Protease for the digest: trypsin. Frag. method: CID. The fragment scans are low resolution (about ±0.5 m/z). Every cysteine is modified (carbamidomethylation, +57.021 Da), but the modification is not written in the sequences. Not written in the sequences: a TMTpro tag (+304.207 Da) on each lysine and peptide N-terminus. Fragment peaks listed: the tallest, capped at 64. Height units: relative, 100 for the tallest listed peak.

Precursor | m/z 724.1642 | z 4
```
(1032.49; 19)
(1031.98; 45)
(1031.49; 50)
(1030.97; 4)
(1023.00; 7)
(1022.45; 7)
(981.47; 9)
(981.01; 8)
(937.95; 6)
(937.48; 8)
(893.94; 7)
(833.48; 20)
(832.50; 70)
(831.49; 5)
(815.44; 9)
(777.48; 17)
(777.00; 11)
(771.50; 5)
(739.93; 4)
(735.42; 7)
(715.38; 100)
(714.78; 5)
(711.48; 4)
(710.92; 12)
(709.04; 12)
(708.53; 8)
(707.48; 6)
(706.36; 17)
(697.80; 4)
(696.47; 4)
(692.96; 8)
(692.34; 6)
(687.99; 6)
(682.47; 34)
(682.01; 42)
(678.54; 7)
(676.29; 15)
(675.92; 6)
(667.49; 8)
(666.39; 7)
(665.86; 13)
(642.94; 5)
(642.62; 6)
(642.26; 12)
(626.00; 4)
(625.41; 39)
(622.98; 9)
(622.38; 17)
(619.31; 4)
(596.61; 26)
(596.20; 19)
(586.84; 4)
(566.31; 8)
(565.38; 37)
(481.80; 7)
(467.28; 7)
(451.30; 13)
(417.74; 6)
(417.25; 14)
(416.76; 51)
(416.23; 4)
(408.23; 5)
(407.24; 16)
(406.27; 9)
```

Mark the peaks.
y5++ at 416.76, y1 at 451.30, y2 at 565.38, y2 13C at 566.31, b6++ at 622.38, b7++ at 665.86, y3 at 678.54, y4 at 735.42, y5-NH3 at 815.44, y5 at 832.50, y5 13C at 833.48, b12++ at 937.48, b13++ at 981.47, b14++ at 1031.49

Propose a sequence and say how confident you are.
PKQPLASPCQASSTPGLNK - 99%

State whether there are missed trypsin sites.
Total missed: 1 (after K2).

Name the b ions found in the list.
b6, b7, b12, b13 and b14.

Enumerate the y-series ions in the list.
y1, y2, y3, y4 and y5.